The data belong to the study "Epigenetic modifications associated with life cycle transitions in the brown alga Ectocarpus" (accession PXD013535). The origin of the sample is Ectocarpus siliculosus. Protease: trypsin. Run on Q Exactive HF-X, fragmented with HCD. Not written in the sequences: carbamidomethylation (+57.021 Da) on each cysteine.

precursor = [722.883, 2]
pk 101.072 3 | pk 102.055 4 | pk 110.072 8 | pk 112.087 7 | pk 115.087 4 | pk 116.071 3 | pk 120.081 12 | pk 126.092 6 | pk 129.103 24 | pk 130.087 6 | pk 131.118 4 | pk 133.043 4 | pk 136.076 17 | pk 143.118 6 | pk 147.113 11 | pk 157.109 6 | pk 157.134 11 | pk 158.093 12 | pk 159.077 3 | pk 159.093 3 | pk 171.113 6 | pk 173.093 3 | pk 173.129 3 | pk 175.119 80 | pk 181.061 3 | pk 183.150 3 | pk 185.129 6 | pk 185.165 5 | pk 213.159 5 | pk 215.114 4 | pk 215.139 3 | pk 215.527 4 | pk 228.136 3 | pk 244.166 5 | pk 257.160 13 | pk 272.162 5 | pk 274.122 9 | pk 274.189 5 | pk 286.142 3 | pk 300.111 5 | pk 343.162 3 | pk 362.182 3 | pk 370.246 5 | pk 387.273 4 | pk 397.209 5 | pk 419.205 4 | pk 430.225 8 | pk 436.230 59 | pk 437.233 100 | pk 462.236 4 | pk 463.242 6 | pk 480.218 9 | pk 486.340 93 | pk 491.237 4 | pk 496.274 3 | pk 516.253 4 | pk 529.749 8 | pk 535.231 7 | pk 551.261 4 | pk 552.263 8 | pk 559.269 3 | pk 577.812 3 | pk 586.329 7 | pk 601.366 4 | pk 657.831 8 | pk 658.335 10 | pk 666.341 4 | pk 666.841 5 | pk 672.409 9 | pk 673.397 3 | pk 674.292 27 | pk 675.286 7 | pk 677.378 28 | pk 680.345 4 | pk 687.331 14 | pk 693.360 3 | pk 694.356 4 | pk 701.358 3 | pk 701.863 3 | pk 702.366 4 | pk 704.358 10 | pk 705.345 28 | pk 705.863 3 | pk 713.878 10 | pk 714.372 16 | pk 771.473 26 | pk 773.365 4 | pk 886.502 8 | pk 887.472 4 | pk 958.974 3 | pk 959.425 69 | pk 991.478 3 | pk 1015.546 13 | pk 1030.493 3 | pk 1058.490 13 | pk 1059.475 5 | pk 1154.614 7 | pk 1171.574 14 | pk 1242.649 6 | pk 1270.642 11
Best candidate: ICREDVADVLVR
Assignment confidence: 0.99
Close rivals: -
Modifications: only the fixed ones
Formula: C60H105N19O20S
Calculated monoisotopic mass: 1443.7504 Da
Explained intensity: 53%
Ions assigned: y4 = 486.340, y1 = 175.119, b8 = 959.425, b5 = 674.292, y7 = 771.473, p-NH3++ = 714.372, b10 = 1171.574, b9 = 1058.490, y9 = 1015.546, y2-NH3 = 257.160, y1-NH3 = 158.093, b11 = 1270.642, y11-NH3++ isotope = 658.335, p-H2O++ = 713.878, y6 = 672.409, b8++ = 480.218, b2 = 274.122, y11-NH3++ = 657.831, y8 = 886.502, b9++ = 529.749, b3 = 430.225, y10++ = 586.329, imm R-NH3 = 112.087, y10-NH3 = 1154.614, y1-H2O = 157.109, a11 = 1242.649, int VA-CO = 143.118, int VA = 171.113, int VL-CO = 185.165, int VL = 213.159, y11++ isotope = 666.841, y2 = 274.189, y3-NH3 = 370.246, y11++ = 666.341, y3 = 387.273, imm E = 102.055, imm C(cam) = 133.043, y5 = 601.366, b6 = 773.365, b4 = 559.269, y10-NH3++ = 577.812, int DVA = 286.142